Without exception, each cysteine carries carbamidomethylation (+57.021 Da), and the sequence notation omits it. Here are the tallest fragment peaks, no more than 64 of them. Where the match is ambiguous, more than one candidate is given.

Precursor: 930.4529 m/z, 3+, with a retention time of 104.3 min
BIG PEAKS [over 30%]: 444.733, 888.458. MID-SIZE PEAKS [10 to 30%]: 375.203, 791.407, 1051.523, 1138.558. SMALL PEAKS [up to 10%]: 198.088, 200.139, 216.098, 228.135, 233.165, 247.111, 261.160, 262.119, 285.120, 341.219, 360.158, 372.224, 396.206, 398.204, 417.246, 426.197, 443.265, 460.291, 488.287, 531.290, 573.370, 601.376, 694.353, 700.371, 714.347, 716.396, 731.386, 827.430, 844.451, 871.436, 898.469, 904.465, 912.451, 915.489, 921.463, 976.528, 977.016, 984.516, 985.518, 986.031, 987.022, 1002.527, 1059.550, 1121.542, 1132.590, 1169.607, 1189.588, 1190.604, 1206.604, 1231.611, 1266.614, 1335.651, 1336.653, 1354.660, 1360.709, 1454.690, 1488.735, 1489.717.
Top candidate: LFNLLDQASGFETSQSYPPYNIER, very high
Formula: C126H185N31O41
Theoretical neutral mass: 2788.3344 Da
Mass error: +0.9 ppm
Explained intensity: 79%
Bonds covered: 18 of 23
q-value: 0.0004
Residues whose order the peaks leave open: L1-F2, F11-E12, T13-S14, I22-R24
Assigned peaks:
- y3, 417.25
- y4, 531.29
- y5, 694.35
- y6, 791.41
- y6^2, 396.21
- y7, 888.46
- y7^2, 444.73
- y8, 1051.52
- y9, 1138.56
- y10, 1266.61
- y12, 1454.69
- b2, 261.16
- b3, 375.20
- b4, 488.29
- b5, 601.38
- b6, 716.40
- b7, 844.45
- b8, 915.49
- b9, 1002.53
- b10, 1059.55
- b12, 1335.65
- y7-NH3, 871.44
- b7-NH3, 827.43
- b8-NH3, 898.47
- b9-H2O, 984.52
- b11-NH3, 1189.59
- a2, 233.17
- a4, 460.29
- internal SQ-H2O, 198.09
- internal NL-CO, 200.14
- internal SQ, 216.10
- internal NL, 228.14
- internal FN, 262.12
- internal NLL, 341.22
- internal PPYNIE, 714.35
- b12+i, 1336.65

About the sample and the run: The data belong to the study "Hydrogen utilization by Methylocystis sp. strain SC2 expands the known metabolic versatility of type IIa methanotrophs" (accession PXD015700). Organism(s): Methylocystis hydrogenophila. Conditions of this sample: strain: SC2; material: cells. Enzyme: trypsin. Acquisition instrument: Q Exactive.